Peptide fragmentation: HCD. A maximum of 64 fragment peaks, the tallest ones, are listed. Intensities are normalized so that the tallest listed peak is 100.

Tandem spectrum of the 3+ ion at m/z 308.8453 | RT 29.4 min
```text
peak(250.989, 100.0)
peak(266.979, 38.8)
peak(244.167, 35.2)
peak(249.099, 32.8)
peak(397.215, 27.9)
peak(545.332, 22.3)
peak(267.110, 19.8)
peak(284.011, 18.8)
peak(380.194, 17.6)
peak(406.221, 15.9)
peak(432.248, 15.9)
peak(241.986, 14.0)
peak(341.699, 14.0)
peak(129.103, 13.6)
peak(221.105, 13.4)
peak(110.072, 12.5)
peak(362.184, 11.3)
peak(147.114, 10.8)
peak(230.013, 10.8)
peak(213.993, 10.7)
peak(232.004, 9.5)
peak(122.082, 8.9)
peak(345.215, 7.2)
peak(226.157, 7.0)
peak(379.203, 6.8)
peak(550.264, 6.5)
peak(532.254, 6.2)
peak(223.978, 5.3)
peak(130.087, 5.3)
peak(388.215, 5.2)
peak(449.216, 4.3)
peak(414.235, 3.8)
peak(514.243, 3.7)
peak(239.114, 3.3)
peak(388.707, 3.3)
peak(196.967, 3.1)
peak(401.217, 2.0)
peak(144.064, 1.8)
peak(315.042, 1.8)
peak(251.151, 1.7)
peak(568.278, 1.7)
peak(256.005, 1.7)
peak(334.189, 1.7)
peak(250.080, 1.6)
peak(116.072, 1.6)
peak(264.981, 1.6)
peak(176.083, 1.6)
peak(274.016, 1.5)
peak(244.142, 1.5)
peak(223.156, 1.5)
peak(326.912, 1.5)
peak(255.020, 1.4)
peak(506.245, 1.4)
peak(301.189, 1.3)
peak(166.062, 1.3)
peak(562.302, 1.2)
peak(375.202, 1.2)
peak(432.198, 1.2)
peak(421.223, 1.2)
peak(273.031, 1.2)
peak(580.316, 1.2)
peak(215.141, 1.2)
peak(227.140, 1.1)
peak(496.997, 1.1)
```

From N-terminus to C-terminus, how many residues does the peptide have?
It contains 8 residues.

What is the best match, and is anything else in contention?
1. LEHLSTPK | 0.99

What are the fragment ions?
147.114 (y1); 244.167 (y2); 345.215 (y3); 432.248 (y4); 545.332 (y5); 341.699 (y6²⁺); 406.221 (y7²⁺); 380.194 (b3); 580.316 (b5); 129.103 (y1-H2O); 130.087 (y1-NH3); 226.157 (y2-H2O); 227.140 (y2-NH3); 414.235 (y4-H2O); 397.215 (y7-H2O²⁺); 362.184 (b3-H2O); 562.302 (b5-H2O); 215.141 (a2); 110.072 (Imm-H)

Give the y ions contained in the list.
y1, y2, y3, y4, y5, y6 and y7.

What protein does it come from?
Snurportin-1 (SNUPN, O95149), residues 336 to 343.

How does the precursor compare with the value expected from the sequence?
Taking 308.8432 as the calculated m/z, the error equals +6.9 ppm.